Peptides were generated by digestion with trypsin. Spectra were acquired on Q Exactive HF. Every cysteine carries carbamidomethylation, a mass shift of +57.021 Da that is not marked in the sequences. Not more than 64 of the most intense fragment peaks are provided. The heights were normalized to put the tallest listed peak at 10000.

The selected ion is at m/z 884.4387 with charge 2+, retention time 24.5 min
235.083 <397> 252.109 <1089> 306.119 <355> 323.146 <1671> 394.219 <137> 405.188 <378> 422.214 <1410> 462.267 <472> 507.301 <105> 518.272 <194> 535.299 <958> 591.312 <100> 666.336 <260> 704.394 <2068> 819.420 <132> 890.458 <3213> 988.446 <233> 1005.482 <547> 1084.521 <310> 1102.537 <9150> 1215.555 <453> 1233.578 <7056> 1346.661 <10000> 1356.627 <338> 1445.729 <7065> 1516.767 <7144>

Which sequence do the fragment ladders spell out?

The precursor m/z of 884.4387 at charge 2+ translates to a neutral mass of 1766.863 Da.

In the y series, reading runs from the C-terminus and begins at water plus a proton (19.018):
y? 462.267: +443.249 = an unresolved gap
y? 591.312: +129.045 = E
y? 704.394: +113.082 = L/I
y? 819.420: +115.026 = D
y? 890.458: +71.038 = A
y? 1005.482: +115.024 = D
y? 1102.537: +97.055 = P
y? 1233.578: +131.041 = M
y? 1346.661: +113.083 = L/I
y? 1445.729: +99.068 = V
y? 1516.767: +71.038 = A
Intact peptide (MH+) less the final y ion: 251.10 = possibly H + N

We read the b series from the N-terminus, starting from a proton (1.007):
b2 252.109: +251.102 = possibly H + N
b3 323.146: +71.037 = A
b4 422.214: +99.068 = V
b5 535.299: +113.085 = L/I
b6 666.336: +131.037 = M

Reading, N- to C-terminus: [251.102 Da]AVLMPDADLE[443.249 Da] (unresolved stretches are given as masses). Each L may be isoleucine.

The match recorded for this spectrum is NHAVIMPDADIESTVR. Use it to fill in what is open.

251.102 Da is NH, whose residues add up to 251.102.
443.249 Da is STVR, whose residues add up to 443.249.
Total: 1766.862 Da calculated, 1766.863 Da from the precursor.

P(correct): 99%
Annotated peaks: 1346.661 (y12); 1102.537 (y10); 1516.767 (y14); 1445.729 (y13); 1233.578 (y11); 890.458 (y8); 704.394 (y6); 323.146 (b3); 422.214 (b4); 252.109 (b2); 535.299 (b5); 1005.482 (y9); 462.267 (y4); 235.083 (b2-NH3); 405.188 (b4-NH3); 306.119 (b3-NH3); 1084.521 (y10-H2O); 666.336 (b6); 518.272 (b5-NH3); 394.219 (a4); 819.420 (y7); 507.301 (a5); 591.312 (y5)